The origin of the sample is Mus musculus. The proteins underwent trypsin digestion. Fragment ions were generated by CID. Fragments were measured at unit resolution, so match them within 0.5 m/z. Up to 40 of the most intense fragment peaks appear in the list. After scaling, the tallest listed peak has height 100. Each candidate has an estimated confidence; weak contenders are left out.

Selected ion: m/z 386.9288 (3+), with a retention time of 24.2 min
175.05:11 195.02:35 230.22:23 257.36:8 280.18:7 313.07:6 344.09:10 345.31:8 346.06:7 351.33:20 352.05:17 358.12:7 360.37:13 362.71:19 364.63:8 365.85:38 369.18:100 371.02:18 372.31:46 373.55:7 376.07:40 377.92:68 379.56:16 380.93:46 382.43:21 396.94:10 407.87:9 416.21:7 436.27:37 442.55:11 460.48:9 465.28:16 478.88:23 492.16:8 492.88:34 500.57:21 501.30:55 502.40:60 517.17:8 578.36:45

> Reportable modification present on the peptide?
Yes. Modification list: a TMT 6/10/11-plex tag on the N-terminus and a TMT 6/10/11-plex tag on K1.

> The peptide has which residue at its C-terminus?
Arginine, i.e. R.

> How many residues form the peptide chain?
Residues: 7.

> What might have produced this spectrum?
1) (+229.16)-K(+229.16)GVAGLR (probable, 90%)

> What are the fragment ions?
175.05 (y1); 372.31 (b3++); 380.93 (prec-H2O+++); 407.87 (b4++); 416.21 (y4); 436.27 (b5++); 492.88 (b6++)

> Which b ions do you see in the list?
b3, b4, b5 and b6.

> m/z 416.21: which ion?
Peak at m/z 416.21, assigned y4: the last 4 residues (AGLR), charge 1+.

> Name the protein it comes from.
E3 ubiquitin-protein ligase RNF146 (Rnf146, Q9CZW6), residues 177 to 183.